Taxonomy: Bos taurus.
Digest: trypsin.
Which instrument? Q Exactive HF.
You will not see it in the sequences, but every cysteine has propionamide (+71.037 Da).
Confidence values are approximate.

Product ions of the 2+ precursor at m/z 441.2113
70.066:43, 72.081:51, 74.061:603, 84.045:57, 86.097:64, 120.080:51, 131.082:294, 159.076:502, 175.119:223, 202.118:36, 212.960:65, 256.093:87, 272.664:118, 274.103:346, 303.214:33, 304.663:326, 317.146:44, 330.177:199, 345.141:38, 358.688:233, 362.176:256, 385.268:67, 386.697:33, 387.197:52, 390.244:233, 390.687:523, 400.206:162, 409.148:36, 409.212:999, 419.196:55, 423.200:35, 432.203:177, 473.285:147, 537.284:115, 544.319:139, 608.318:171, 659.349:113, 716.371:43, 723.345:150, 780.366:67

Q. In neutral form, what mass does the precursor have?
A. Neutral mass: 880.408 Da; formula: (m/z − 1.00728) × 2.

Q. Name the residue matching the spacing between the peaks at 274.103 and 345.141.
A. The observed gap, 71.038, agrees with the residue mass of alanine (A), 71.037.

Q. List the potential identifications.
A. TGDAM[Oxidation]SKR
Conf.: confident, 99%

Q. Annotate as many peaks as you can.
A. 409.212 p-CH4SO²⁺, 74.061 a1, 390.687 y7²⁺, 159.076 b2, 274.103 b3, 304.663 y5²⁺, 131.082 a2, 362.176 y6²⁺, 358.688 y7-CH4SO²⁺, 390.244 y3, 175.119 y1, 330.177 y6-CH4SO²⁺, 432.203 p-H2O²⁺, 608.318 y5, 723.345 y6, 473.285 y4-CH4SO, 544.319 y5-CH4SO, 272.664 y5-CH4SO²⁺, 537.284 y4, 659.349 y6-CH4SO, 256.093 b3-H2O, 780.366 y7, 317.146 a4, 716.371 y7-CH4SO, 345.141 b4, 303.214 y2

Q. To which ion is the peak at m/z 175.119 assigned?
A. m/z 175.119 is y1: the last residue (R), charge 1+.